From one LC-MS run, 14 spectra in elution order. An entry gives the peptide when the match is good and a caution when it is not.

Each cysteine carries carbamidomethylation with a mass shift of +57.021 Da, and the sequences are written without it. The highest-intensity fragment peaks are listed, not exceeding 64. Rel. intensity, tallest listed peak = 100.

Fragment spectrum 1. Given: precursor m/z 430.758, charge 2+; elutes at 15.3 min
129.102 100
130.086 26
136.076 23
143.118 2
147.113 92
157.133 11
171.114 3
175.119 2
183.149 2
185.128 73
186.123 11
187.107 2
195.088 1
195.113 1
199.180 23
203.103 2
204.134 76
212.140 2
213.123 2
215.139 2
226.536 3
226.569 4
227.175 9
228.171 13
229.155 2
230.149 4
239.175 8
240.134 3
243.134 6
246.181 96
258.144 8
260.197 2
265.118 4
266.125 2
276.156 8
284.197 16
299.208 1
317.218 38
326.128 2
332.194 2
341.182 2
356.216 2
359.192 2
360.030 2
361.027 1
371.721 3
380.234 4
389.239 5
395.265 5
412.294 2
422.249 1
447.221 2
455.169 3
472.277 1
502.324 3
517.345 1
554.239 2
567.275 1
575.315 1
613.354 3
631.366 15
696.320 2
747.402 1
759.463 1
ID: TKEIIEK (confidence 95%)
Calculated mass: 859.5015 Da
Cleavages seen: 6 of 6
Matched peaks:
129.102 100 y1-H2O
130.086 26 y1-NH3
136.076 23 n/a
143.118 2 n/a
147.113 92 y1
157.133 11 n/a
171.114 3 n/a
175.119 2 n/a
183.149 2 n/a
185.128 73 n/a
186.123 11 n/a
187.107 2 n/a
195.088 1 n/a
195.113 1 n/a
199.180 23 n/a
203.103 2 n/a
204.134 76 n/a
212.140 2 b2-H2O
213.123 2 b2-NH3
215.139 2 n/a
226.536 3 n/a
226.569 4 n/a
227.175 9 n/a
228.171 13 n/a
229.155 2 n/a
230.149 4 b2
239.175 8 n/a
240.134 3 n/a
243.134 6 n/a
246.181 96 n/a
258.144 8 y2-H2O
260.197 2 n/a
265.118 4 n/a
266.125 2 n/a
276.156 8 y2
284.197 16 n/a
299.208 1 n/a
317.218 38 n/a
326.128 2 n/a
332.194 2 n/a
341.182 2 b3-H2O
356.216 2 int EII
359.192 2 b3
360.030 2 n/a
361.027 1 n/a
371.721 3 y6-NH3++
380.234 4 y6++
389.239 5 y3
395.265 5 n/a
412.294 2 n/a
422.249 1 n/a
447.221 2 n/a
455.169 3 n/a
472.277 1 b4
502.324 3 y4
517.345 1 n/a
554.239 2 n/a
567.275 1 n/a
575.315 1 n/a
613.354 3 y5-H2O
631.366 15 y5
696.320 2 n/a
747.402 1 n/a
759.463 1 y6
Further peaks fit a co-eluting peptide: HGMEVYKDGQK (3+, m/z 431.21): 195.088 [b2], 326.128 [b3], 332.194 [y3], 447.221 [y4], 455.169 [b4], 554.239 [b5], 575.315 [y5]

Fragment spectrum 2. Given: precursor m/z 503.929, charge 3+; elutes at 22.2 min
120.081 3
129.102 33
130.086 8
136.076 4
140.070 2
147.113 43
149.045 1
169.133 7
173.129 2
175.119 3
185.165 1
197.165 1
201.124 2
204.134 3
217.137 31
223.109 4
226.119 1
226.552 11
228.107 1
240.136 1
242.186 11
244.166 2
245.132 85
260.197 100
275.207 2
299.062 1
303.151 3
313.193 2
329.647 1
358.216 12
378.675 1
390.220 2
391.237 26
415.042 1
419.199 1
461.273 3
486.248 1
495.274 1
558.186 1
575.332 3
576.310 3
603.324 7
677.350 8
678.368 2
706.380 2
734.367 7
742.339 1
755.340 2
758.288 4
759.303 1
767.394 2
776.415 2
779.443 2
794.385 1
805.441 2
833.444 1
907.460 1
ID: YRPSVMVTDGEKK (confidence 98%)
Calculated mass: 1508.7657 Da
Cleavages seen: 7 of 12
Protein: NADH:ubiquinone oxidoreductase 24 kD subunit (Ferpe_1119, H9UCH7)
Organism: Fervidobacterium pennivorans
Matched peaks:
120.081 3 n/a
129.102 33 y1-H2O
130.086 8 y1-NH3
136.076 4 imm(Y)
140.070 2 n/a
147.113 43 y1
149.045 1 n/a
169.133 7 n/a
173.129 2 n/a
175.119 3 n/a
185.165 1 n/a
197.165 1 n/a
201.124 2 n/a
204.134 3 n/a
217.137 31 n/a
223.109 4 n/a
226.119 1 n/a
226.552 11 n/a
228.107 1 n/a
240.136 1 n/a
242.186 11 n/a
244.166 2 n/a
245.132 85 n/a
260.197 100 n/a
275.207 2 y2
299.062 1 n/a
303.151 3 b2-NH3
313.193 2 n/a
329.647 1 n/a
358.216 12 n/a
378.675 1 n/a
390.220 2 n/a
391.237 26 n/a
415.042 1 n/a
419.199 1 n/a
461.273 3 y4
486.248 1 b4-H2O
495.274 1 n/a
558.186 1 n/a
575.332 3 a5
576.310 3 y5
603.324 7 b5
677.350 8 y6
678.368 2 n/a
706.380 2 n/a
734.367 7 b6
742.339 1 n/a
755.340 2 n/a
758.288 4 n/a
759.303 1 n/a
767.394 2 n/a
776.415 2 y7
779.443 2 n/a
794.385 1 n/a
805.441 2 a7
833.444 1 b7
907.460 1 y8

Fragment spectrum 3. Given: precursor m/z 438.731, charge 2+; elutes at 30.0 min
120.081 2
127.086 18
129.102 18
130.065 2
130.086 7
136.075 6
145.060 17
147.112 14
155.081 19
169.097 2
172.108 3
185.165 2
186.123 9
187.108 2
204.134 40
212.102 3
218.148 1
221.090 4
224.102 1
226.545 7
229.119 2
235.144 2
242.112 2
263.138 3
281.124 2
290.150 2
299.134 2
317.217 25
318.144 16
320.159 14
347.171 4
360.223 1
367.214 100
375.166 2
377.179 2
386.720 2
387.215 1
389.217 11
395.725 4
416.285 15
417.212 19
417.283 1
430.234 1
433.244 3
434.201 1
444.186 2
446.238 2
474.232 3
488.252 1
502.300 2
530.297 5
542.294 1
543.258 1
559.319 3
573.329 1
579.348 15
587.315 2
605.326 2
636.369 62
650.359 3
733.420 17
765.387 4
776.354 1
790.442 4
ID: unassigned
Seems to contain ions of: SGPGYVIGK (2+, m/z 439.24): 145.060 [b2], 147.112 [y1], 204.134 [y2], 242.112 [b3], 299.134 [b4], 317.217 [y3], 416.285 [y4], 579.348 [y5], 636.369 [y6], 733.420 [y7], 790.442 [y8]

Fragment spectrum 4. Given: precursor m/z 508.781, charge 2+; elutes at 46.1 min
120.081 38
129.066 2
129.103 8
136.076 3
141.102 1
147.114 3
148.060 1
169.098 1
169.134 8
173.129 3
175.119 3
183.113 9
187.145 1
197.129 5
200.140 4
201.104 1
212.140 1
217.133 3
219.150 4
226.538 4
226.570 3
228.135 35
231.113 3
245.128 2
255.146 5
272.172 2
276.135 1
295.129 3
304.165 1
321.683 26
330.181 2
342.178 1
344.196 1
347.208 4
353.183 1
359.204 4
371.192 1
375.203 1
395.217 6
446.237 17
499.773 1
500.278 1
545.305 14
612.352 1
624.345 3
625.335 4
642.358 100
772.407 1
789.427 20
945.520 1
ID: no confident match

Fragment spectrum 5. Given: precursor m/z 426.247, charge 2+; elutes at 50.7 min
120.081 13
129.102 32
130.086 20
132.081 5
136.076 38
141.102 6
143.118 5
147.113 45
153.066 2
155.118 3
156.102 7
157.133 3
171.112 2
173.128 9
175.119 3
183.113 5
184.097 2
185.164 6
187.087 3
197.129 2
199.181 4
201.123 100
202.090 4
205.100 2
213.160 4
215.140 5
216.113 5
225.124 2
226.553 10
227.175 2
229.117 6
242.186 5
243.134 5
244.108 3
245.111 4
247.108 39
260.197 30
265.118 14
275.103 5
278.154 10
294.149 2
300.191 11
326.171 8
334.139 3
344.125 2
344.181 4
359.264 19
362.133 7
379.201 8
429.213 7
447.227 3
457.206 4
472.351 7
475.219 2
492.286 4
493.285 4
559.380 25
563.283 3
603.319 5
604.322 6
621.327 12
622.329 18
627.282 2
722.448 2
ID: EYSLVLK (confidence 98%)
Calculated mass: 850.4800 Da
Cleavages seen: 6 of 6
Protein: ABC-type maltose transport systems, permease component (Ferpe_0982, H9UC49)
Organism: Fervidobacterium pennivorans
Matched peaks:
120.081 13 n/a
129.102 32 y1-H2O
130.086 20 y1-NH3
132.081 5 n/a
136.076 38 imm(Y)
141.102 6 n/a
143.118 5 n/a
147.113 45 y1
153.066 2 n/a
155.118 3 n/a
156.102 7 n/a
157.133 3 n/a
171.112 2 n/a
173.128 9 n/a
175.119 3 n/a
183.113 5 n/a
184.097 2 n/a
185.164 6 n/a
187.087 3 n/a
197.129 2 n/a
199.181 4 n/a
201.123 100 n/a
202.090 4 n/a
205.100 2 n/a
213.160 4 n/a
215.140 5 n/a
216.113 5 n/a
225.124 2 n/a
226.553 10 n/a
227.175 2 n/a
229.117 6 n/a
242.186 5 y2-H2O
243.134 5 n/a
244.108 3 n/a
245.111 4 n/a
247.108 39 n/a
260.197 30 y2
265.118 14 a2
275.103 5 b2-H2O
278.154 10 n/a
294.149 2 n/a
300.191 11 int SLV
326.171 8 n/a
334.139 3 n/a
344.125 2 n/a
344.181 4 n/a
359.264 19 y3
362.133 7 b3-H2O
379.201 8 n/a
429.213 7 n/a
447.227 3 n/a
457.206 4 n/a
472.351 7 y4
475.219 2 b4-H2O
492.286 4 n/a
493.285 4 n/a
559.380 25 y5
563.283 3 n/a
603.319 5 n/a
604.322 6 n/a
621.327 12 n/a
622.329 18 n/a
627.282 2 n/a
722.448 2 y6

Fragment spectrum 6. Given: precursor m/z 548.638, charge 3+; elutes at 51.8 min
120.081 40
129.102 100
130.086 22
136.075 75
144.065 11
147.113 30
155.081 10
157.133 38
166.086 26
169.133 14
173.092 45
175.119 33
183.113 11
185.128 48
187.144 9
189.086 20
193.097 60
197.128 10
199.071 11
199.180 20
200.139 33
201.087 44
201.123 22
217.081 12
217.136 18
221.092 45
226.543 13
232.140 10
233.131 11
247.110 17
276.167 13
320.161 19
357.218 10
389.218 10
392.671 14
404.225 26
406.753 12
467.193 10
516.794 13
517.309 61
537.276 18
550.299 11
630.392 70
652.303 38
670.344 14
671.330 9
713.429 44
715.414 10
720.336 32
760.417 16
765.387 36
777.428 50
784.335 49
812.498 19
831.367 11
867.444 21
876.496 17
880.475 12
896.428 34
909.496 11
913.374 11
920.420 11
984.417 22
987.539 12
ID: none found
Seems to contain ions of: GYVM[Oxidation]ILQTR (2+, m/z 548.79): 175.119 [y1], 221.092 [b2], 276.167 [y2], 320.161 [b3], 404.225 [y3], 467.193 [b4], 517.309 [y4], 630.392 [y5], 777.428 [y6], 876.496 [y7]

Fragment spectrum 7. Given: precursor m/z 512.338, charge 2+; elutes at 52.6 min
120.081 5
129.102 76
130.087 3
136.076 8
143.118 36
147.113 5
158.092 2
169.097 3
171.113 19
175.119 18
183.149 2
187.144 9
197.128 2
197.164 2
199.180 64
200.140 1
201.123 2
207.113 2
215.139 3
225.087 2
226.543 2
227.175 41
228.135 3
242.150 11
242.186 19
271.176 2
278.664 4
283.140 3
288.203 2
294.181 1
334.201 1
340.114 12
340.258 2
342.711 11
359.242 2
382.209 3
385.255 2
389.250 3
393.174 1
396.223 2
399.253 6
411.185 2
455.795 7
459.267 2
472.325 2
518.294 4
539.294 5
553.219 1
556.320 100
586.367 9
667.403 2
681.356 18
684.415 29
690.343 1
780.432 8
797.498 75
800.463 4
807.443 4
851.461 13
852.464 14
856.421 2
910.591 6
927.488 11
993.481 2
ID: no peptide assigned
Seems to contain ions of: GIAVYETLR (2+, m/z 511.29): 171.113 [b2], 175.119 [y1], 242.150 [b3], 288.203 [y2], 389.250 [y3], 518.294 [y4], 681.356 [y5], 851.461 [y7]

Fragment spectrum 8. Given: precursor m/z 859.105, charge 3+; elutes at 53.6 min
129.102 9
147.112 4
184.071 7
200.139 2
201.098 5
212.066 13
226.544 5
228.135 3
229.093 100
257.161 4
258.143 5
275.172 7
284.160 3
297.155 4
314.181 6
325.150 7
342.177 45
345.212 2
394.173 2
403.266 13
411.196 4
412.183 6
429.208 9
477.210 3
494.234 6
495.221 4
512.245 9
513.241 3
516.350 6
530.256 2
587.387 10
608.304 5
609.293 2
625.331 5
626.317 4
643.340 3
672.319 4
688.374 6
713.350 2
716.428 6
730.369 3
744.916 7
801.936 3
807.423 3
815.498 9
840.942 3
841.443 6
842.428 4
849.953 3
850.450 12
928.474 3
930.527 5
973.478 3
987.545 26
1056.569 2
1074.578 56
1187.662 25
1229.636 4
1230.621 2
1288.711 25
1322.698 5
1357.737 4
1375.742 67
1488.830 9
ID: no peptide assigned

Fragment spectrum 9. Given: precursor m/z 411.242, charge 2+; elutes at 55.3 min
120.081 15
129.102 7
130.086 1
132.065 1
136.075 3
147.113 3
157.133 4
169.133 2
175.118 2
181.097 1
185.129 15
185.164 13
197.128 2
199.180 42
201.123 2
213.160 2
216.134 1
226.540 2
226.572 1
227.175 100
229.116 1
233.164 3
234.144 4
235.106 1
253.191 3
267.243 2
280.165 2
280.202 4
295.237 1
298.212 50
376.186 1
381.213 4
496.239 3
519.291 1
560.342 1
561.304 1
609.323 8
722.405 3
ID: VILDFSK (confidence 95%)
Calculated mass: 820.4695 Da
Cleavages seen: 6 of 6
Protein: Anti-sigma factor antagonist (Ferpe_0996, H9UC62)
Organism: Fervidobacterium pennivorans
Matched peaks:
120.081 15 imm(F)
129.102 7 y1-H2O
130.086 1 y1-NH3
132.065 1 n/a
136.075 3 n/a
147.113 3 y1
157.133 4 n/a
169.133 2 n/a
175.118 2 n/a
181.097 1 n/a
185.129 15 n/a
185.164 13 a2
197.128 2 n/a
199.180 42 n/a
201.123 2 n/a
213.160 2 b2
216.134 1 y2-H2O
226.540 2 n/a
226.572 1 n/a
227.175 100 n/a
229.116 1 n/a
233.164 3 n/a
234.144 4 y2
235.106 1 n/a
253.191 3 n/a
267.243 2 n/a
280.165 2 n/a
280.202 4 n/a
295.237 1 n/a
298.212 50 n/a
376.186 1 n/a
381.213 4 y3
496.239 3 y4
519.291 1 n/a
560.342 1 n/a
561.304 1 n/a
609.323 8 y5
722.405 3 y6

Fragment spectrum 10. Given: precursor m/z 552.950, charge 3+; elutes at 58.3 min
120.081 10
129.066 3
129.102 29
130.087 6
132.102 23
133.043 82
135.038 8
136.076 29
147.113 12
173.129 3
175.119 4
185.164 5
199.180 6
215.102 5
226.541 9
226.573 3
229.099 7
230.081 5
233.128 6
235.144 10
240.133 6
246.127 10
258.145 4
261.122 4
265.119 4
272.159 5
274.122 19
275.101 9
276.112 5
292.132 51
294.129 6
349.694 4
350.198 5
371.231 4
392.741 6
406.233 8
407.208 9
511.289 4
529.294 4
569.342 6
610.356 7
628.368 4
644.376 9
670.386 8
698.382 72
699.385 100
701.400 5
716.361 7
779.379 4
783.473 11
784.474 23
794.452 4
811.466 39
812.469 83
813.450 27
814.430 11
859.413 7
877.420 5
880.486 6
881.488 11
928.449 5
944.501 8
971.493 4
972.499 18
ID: VYEEDEKYIELVK (confidence 35%) or anything else (confidence 65%)
Matched peaks:
120.081 10 n/a
129.066 3 n/a
129.102 29 y1-H2O
130.087 6 y1-NH3
132.102 23 n/a
133.043 82 n/a
135.038 8 n/a
136.076 29 imm(Y)
147.113 12 y1
173.129 3 n/a
175.119 4 n/a
185.164 5 n/a
199.180 6 n/a
215.102 5 n/a
226.541 9 n/a
226.573 3 n/a
229.099 7 n/a
230.081 5 n/a
233.128 6 n/a
235.144 10 a2
240.133 6 n/a
246.127 10 n/a
258.145 4 n/a
261.122 4 n/a
265.119 4 n/a
272.159 5 n/a
274.122 19 n/a
275.101 9 n/a
276.112 5 n/a
292.132 51 n/a
294.129 6 n/a
349.694 4 n/a
350.198 5 n/a
371.231 4 n/a
392.741 6 n/a
406.233 8 n/a
407.208 9 n/a
511.289 4 n/a
529.294 4 n/a
569.342 6 n/a
610.356 7 n/a
628.368 4 n/a
644.376 9 n/a
670.386 8 n/a
698.382 72 n/a
699.385 100 n/a
701.400 5 n/a
716.361 7 n/a
779.379 4 y12++
783.473 11 n/a
784.474 23 n/a
794.452 4 n/a
811.466 39 n/a
812.469 83 n/a
813.450 27 n/a
814.430 11 n/a
859.413 7 n/a
877.420 5 n/a
880.486 6 n/a
881.488 11 n/a
928.449 5 n/a
944.501 8 n/a
971.493 4 n/a
972.499 18 n/a
Further peaks fit a co-eluting peptide: LIRGEEICL (2+, m/z 551.80): 132.102 [y1], 292.132 [y2], 569.342 [b5], 698.382 [b6], 811.466 [b7], 971.493 [b8]

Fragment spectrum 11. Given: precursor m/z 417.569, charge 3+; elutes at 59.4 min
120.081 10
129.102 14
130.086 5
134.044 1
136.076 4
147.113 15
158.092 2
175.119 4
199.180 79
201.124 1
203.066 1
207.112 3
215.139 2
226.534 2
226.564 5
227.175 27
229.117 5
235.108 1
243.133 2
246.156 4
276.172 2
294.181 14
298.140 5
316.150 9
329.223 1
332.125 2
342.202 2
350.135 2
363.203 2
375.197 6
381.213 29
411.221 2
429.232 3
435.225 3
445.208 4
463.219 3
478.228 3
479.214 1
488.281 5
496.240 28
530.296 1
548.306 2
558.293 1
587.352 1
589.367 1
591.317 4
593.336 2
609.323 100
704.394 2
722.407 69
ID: MKYLNILEAR (confidence 50%) or anything else (confidence 50%)
Matched peaks:
120.081 10 n/a
129.102 14 n/a
130.086 5 n/a
134.044 1 n/a
136.076 4 imm(Y)
147.113 15 n/a
158.092 2 y1-NH3
175.119 4 y1
199.180 79 n/a
201.124 1 n/a
203.066 1 n/a
207.112 3 n/a
215.139 2 n/a
226.534 2 n/a
226.564 5 n/a
227.175 27 n/a
229.117 5 n/a
235.108 1 n/a
243.133 2 n/a
246.156 4 y2
276.172 2 n/a
294.181 14 n/a
298.140 5 n/a
316.150 9 n/a
329.223 1 n/a
332.125 2 n/a
342.202 2 n/a
350.135 2 n/a
363.203 2 n/a
375.197 6 y3
381.213 29 n/a
411.221 2 n/a
429.232 3 n/a
435.225 3 n/a
445.208 4 n/a
463.219 3 n/a
478.228 3 n/a
479.214 1 n/a
488.281 5 y4
496.240 28 n/a
530.296 1 n/a
548.306 2 n/a
558.293 1 n/a
587.352 1 n/a
589.367 1 n/a
591.317 4 n/a
593.336 2 n/a
609.323 100 n/a
704.394 2 n/a
722.407 69 n/a

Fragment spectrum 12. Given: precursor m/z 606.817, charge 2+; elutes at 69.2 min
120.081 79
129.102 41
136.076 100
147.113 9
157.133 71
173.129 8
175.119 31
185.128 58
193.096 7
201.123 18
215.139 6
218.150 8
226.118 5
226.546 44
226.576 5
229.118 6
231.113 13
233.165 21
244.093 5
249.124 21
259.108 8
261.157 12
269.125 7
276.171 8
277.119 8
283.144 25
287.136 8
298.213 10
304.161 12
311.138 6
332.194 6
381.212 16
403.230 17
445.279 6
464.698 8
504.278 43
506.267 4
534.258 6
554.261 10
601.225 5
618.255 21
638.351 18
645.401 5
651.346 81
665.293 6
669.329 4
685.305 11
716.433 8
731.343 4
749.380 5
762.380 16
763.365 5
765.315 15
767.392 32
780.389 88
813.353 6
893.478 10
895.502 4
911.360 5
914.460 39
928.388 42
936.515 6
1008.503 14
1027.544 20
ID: EFGYASILANK (confidence 90%)
Calculated mass: 1211.6186 Da
Cleavages seen: 7 of 10
Protein: CRISPR-associated protein, Csx2 family (Ferpe_1541, H9UDL5)
Organism: Fervidobacterium pennivorans
Matched peaks:
120.081 79 imm(F)
129.102 41 y1-H2O
136.076 100 imm(Y)
147.113 9 y1
157.133 71 n/a
173.129 8 n/a
175.119 31 n/a
185.128 58 n/a
193.096 7 n/a
201.123 18 n/a
215.139 6 n/a
218.150 8 n/a
226.118 5 n/a
226.546 44 n/a
226.576 5 n/a
229.118 6 n/a
231.113 13 n/a
233.165 21 n/a
244.093 5 n/a
249.124 21 a2
259.108 8 b2-H2O
261.157 12 y2
269.125 7 n/a
276.171 8 n/a
277.119 8 b2
283.144 25 n/a
287.136 8 n/a
298.213 10 int ILA
304.161 12 n/a
311.138 6 n/a
332.194 6 y3
381.212 16 n/a
403.230 17 n/a
445.279 6 y4
464.698 8 n/a
504.278 43 n/a
506.267 4 n/a
534.258 6 n/a
554.261 10 n/a
601.225 5 n/a
618.255 21 n/a
638.351 18 n/a
645.401 5 y6
651.346 81 n/a
665.293 6 n/a
669.329 4 n/a
685.305 11 n/a
716.433 8 y7
731.343 4 n/a
749.380 5 n/a
762.380 16 n/a
763.365 5 n/a
765.315 15 n/a
767.392 32 n/a
780.389 88 n/a
813.353 6 n/a
893.478 10 n/a
895.502 4 n/a
911.360 5 n/a
914.460 39 n/a
928.388 42 n/a
936.515 6 y9
1008.503 14 n/a
1027.544 20 n/a
Further peaks fit a co-eluting peptide: YFKDMQDIEFTVER (3+, m/z 607.62): 175.119 [y1], 304.161 [y2], 311.138 [b2], 403.230 [y3], 504.278 [y4], 554.261 [b4], 651.346 [y5], 685.305 [b5], 780.389 [y6], 893.478 [y7], 928.388 [b7], 1008.503 [y8]

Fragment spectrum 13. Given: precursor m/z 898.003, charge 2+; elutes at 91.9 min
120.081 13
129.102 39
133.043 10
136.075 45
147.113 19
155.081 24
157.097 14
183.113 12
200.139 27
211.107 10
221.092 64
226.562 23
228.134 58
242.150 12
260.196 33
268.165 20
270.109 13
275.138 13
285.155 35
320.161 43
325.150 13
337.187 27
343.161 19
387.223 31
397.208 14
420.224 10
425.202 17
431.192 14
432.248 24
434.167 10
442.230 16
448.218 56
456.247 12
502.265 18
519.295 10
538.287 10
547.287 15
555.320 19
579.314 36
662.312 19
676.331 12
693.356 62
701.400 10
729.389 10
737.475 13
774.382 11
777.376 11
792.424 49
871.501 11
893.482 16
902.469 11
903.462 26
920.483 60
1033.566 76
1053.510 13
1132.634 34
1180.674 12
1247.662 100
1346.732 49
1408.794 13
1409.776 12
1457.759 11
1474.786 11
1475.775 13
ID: none found
Seems to contain ions of: YGVQVDVIQVNFGDIK (2+, m/z 897.47): 147.113 [y1], 221.092 [b2], 260.196 [y2], 320.161 [b3], 432.248 [y4], 448.218 [b4], 547.287 [b5], 579.314 [y5], 662.312 [b6], 693.356 [y6], 792.424 [y7], 920.483 [y8], 1033.566 [y9], 1132.634 [y10], 1247.662 [y11], 1346.732 [y12], 1474.786 [y13]

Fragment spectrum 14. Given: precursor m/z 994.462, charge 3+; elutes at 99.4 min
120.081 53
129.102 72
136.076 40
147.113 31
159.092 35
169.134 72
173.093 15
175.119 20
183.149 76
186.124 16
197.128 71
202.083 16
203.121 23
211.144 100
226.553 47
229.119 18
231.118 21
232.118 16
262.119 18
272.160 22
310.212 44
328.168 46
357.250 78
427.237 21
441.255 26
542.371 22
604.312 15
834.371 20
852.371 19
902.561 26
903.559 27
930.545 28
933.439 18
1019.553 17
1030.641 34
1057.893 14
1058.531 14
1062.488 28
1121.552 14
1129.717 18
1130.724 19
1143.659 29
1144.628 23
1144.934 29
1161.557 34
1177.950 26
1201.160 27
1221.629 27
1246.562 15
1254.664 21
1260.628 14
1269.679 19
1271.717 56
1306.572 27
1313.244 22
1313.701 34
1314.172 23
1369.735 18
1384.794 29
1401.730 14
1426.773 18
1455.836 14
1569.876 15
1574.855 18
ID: EGWVEHNPEDIWQTVVEVLEECQR (confidence 90%)
Calculated mass: 2980.3661 Da
Cleavages seen: 8 of 23
Protein: ATP:glycerol 3-phosphotransferase (Ferpe_0208, H9UA16)
Organism: Fervidobacterium pennivorans
Matched peaks:
120.081 53 n/a
129.102 72 n/a
136.076 40 n/a
147.113 31 n/a
159.092 35 imm(W)
169.134 72 n/a
173.093 15 n/a
175.119 20 y1
183.149 76 n/a
186.124 16 n/a
197.128 71 n/a
202.083 16 n/a
203.121 23 n/a
211.144 100 n/a
226.553 47 n/a
229.119 18 n/a
231.118 21 n/a
232.118 16 n/a
262.119 18 n/a
272.160 22 n/a
310.212 44 n/a
328.168 46 n/a
357.250 78 n/a
427.237 21 n/a
441.255 26 n/a
542.371 22 n/a
604.312 15 n/a
834.371 20 y6
852.371 19 b7
902.561 26 n/a
903.559 27 n/a
930.545 28 n/a
933.439 18 y7
1019.553 17 n/a
1030.641 34 n/a
1057.893 14 n/a
1058.531 14 n/a
1062.488 28 y8
1121.552 14 n/a
1129.717 18 n/a
1130.724 19 n/a
1143.659 29 n/a
1144.628 23 n/a
1144.934 29 n/a
1161.557 34 y9
1177.950 26 n/a
1201.160 27 n/a
1221.629 27 n/a
1246.562 15 n/a
1254.664 21 n/a
1260.628 14 y10
1269.679 19 n/a
1271.717 56 n/a
1306.572 27 b11
1313.244 22 n/a
1313.701 34 n/a
1314.172 23 n/a
1369.735 18 n/a
1384.794 29 n/a
1401.730 14 n/a
1426.773 18 n/a
1455.836 14 n/a
1569.876 15 n/a
1574.855 18 n/a

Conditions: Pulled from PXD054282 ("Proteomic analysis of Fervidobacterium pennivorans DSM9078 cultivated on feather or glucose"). The sample material stems from Fervidobacterium pennivorans DSM 9078. Recorded for this sample: strain: DSM 9078; genome: CP003260. The peptides result from digestion with trypsin. MS instrument: Orbitrap Exploris 480.